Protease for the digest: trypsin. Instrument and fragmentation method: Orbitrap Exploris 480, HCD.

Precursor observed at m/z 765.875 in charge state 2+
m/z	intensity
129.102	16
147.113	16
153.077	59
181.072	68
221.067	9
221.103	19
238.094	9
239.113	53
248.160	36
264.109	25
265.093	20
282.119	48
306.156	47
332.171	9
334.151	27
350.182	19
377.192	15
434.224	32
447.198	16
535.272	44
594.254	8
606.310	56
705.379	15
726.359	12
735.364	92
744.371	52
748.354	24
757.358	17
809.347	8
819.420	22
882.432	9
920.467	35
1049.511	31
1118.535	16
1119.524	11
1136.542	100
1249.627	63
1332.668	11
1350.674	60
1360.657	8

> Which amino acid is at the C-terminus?
Lysine, K.

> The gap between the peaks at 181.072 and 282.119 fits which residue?
The gap comes to 101.047. The residue that fits is threonine (T), residue mass 101.048.

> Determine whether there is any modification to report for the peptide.
Yes. What should be reported: carbamylation on the N-terminus.

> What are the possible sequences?
[Carbamyl]-HTLSETNVATGETK (confidence 0.85); else other (confidence 0.15)

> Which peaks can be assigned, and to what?
- y1-H2O, 129.102
- y1, 147.113
- a1, 153.077
- b1, 181.072
- y2, 248.160
- b2-H2O, 264.109
- b2, 282.119
- b3-H2O, 377.192
- y4, 434.224
- y5, 535.272
- y6, 606.310
- y7, 705.379
- parent-NH3++, 757.358
- b7-NH3, 809.347
- y8, 819.420
- y9, 920.467
- y10, 1049.511
- y11-H2O, 1118.535
- y11-NH3, 1119.524
- y11, 1136.542
- y12, 1249.627
- y13-H2O, 1332.668
- y13, 1350.674

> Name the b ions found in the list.
b1 and b2.

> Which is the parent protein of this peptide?
Succinate dehydrogenase [ubiquinone] flavoprotein subunit, mitochondrial (LOC113493067, A0A7E5VEH7), residues 617 to 630.

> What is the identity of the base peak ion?
The peak at m/z 1136.542 is assigned to y11, which represents the last 11 residues (SETNVATGETK), charge 1+.